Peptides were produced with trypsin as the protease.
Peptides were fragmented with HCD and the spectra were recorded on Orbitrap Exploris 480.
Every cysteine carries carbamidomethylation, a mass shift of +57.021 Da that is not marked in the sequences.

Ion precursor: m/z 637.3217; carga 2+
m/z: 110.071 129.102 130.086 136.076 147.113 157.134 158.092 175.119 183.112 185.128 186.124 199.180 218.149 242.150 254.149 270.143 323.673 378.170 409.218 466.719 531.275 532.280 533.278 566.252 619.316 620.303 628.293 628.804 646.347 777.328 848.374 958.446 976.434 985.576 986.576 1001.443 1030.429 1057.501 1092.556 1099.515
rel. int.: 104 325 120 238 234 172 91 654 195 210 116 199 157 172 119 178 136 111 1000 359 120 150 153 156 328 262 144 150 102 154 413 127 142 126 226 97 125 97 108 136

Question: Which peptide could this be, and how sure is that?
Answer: AILQAEDESAAR, probability 0.99

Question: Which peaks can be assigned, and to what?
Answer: 157.134 a2+, 158.092 y1-NH3+, 175.119 y1+, 185.128 b2+, 628.804 p-NH3++, 777.328 y7+, 848.374 y8+, 976.434 y9+, 1099.515 b11+

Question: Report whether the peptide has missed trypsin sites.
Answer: The peptide contains none.

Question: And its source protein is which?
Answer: Glycine degradation aminomethyltransferase (pRL110541, Q1M5J5, Rhizobium johnstonii), residues 92 to 103 (not unique: other genes encoding it, 8).